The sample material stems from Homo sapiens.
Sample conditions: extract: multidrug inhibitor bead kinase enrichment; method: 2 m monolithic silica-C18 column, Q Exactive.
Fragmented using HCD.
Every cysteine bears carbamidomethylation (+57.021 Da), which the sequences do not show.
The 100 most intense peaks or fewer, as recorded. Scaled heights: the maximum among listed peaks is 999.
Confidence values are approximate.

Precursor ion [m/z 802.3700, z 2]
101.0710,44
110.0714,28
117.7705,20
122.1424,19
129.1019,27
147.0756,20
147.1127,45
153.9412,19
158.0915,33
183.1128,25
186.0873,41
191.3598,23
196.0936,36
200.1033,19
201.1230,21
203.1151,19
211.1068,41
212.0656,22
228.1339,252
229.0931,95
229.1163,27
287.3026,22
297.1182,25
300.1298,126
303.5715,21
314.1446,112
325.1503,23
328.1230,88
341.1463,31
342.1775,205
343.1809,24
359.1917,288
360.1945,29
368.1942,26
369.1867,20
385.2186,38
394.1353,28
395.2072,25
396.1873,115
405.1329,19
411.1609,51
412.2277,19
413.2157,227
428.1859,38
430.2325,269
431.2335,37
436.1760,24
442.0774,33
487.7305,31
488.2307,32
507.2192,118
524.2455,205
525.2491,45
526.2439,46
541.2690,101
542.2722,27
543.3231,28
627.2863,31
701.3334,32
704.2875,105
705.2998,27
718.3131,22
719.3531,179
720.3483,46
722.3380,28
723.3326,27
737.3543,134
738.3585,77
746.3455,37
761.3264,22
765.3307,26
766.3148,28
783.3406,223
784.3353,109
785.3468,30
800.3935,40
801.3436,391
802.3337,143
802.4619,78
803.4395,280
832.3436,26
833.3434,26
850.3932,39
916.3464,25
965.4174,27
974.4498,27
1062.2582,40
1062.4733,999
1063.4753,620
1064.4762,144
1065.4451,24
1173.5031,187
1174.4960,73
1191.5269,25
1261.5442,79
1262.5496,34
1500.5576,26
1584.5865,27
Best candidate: LNNAQPDQYEAPDK at M+1 (prob. 0.50); else LNNAQ(deam)PDQYEAPDK (prob. 0.35)
Source protein: Transportin-1 (TNPO1, Q92973); Position in protein: 633-646
Matched peaks (top candidate): 101.0710 = immonium Q, 129.1019 = y1-H2O, 147.1127 = y1, 158.0915 = int. NA-CO, 186.0873 = int. NA, 200.1033 = int. AQ, 211.1068 = b2-NH3, 228.1339 = b2, 229.0931 = int. NN, 300.1298 = int. NNA, 314.1446 = int. NAQ, 325.1503 = b3-NH3, 341.1463 = int. QPD, 342.1775 = b3, 343.1809 = b3 isotope, 359.1917 = y3, 360.1945 = y3 isotope, 385.2186 = a4, 395.2072 = b4-H2O, 396.1873 = b4-NH3, 413.2157 = b4, 428.1859 = int. NNAQ, 430.2325 = y4, 431.2335 = y4 isotope, 524.2455 = b5-NH3, 525.2491 = b5-NH3 isotope, 541.2690 = b5, 542.2722 = b5 isotope, 704.2875 = int. PDQYEA, 705.2998 = y6-NH3, 722.3380 = y6, 850.3932 = y7, 965.4174 = y8, 1062.4733 = y9, 1063.4753 = y9 isotope, 1064.4762 = y9 2nd isotope, 1173.5031 = b10